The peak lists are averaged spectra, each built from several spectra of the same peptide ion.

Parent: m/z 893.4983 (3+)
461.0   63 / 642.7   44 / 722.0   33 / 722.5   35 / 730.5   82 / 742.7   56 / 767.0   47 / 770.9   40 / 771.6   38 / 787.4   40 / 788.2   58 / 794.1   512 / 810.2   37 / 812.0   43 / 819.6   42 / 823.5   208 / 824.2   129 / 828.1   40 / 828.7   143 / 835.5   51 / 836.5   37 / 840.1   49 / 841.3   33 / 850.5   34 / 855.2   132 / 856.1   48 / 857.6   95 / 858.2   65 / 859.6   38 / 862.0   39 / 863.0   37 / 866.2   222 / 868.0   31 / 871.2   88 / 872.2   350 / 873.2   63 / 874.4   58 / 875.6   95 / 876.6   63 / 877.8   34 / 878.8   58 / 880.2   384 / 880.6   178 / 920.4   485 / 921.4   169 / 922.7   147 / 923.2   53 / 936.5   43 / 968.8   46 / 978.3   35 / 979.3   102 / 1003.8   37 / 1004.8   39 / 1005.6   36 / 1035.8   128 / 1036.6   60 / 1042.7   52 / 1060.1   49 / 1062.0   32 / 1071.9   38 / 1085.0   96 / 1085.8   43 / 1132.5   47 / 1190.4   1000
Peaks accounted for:
* 920.4 = y8
* 770.9 = y14++
* 828.7 = y15++
* 872.2 = y16++
* 922.7 = y17++
* 979.3 = y18++
* 1035.8 = y19++
* 1085.0 = y20++
* 1190.4 = y22++
* 794.1 = y22+++
* 722.5 = b6
* 835.5 = b7
* 936.5 = b8
* 767.0 = b14++
* 880.2 = b16++
* 871.2 = b16-H2O++
* 823.5 = y7 or b15++
* 921.4 = y8 iso1
Candidates: {"WLPIVLLTSDGSIHLLPGDELYVK": 0.99}
PTMs: none; Molecular formula: C127H200N28O35; Theoretical neutral mass: 2677.4731 Da; Share of listed intensity explained: 60%; Bond coverage: 10 of 23; Protein match: Acyl-coenzyme A diphosphatase NUDT19 (Nudt19, Q6AYD9); Location: 270-293; Protein's organism: Rattus norvegicus; Stretches of unproven order: W1-L2, P3-I4, G11-H14, P17-K24

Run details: The sample under study is from Rattus norvegicus. Peptides were fragmented with CID. Fragment masses are of low resolution, good to about 0.5 m/z.